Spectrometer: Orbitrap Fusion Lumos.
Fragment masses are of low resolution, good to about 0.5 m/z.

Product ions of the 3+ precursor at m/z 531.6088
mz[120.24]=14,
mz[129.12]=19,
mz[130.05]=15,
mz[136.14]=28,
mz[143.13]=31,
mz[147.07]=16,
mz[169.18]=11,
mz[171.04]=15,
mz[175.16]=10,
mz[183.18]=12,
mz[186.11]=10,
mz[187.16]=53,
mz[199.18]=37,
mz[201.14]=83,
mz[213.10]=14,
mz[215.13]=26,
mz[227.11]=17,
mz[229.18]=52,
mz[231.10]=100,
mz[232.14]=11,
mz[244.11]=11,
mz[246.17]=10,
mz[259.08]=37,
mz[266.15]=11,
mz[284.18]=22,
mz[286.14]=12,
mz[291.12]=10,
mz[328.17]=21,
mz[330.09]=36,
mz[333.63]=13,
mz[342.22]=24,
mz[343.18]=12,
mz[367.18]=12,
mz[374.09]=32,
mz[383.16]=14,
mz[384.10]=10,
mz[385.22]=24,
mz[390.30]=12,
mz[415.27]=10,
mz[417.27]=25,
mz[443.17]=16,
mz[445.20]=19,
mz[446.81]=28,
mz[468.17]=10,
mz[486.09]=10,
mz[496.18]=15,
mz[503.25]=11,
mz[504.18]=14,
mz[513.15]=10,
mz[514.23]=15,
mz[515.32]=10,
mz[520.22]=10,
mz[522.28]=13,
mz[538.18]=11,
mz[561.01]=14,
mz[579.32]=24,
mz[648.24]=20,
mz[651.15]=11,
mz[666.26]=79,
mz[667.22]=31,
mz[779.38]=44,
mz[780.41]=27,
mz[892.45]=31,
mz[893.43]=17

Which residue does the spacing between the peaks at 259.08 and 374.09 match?
A gap of 115.01 fits aspartate (D), residue mass 115.03.

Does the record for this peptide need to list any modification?
Yes, list ammonia loss on the N-terminus.

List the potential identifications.
  (-nh3)-QFDVDILISGHTHK: high, 99%

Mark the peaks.
231.10 is a2, 666.26 is y6, 779.38 is y7, 259.08 is b2, 374.09 is b3, 892.45 is y8, 667.22 is y6 M+1, 446.81 is y8²⁺, 780.41 is y7 M+1, 385.22 is y3, 579.32 is y5, 284.18 is y2, 445.20 is a4, 129.12 is y1-H2O, 893.43 is y8 M+1, 147.07 is y1, 561.01 is y10²⁺, 522.28 is y4, 333.63 is y6²⁺, 390.30 is y7²⁺, 367.18 is y3-H2O, 266.15 is y2-H2O, 503.25 is y9²⁺

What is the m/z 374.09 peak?
The m/z 374.09 peak is b3, meaning the first 3 residues (QFD), charge 1+.

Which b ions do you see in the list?
b2 and b3.

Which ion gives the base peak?
The peak at m/z 231.10 is the ion a2, which here means the first 2 residues (QF), charge 1+, minus CO.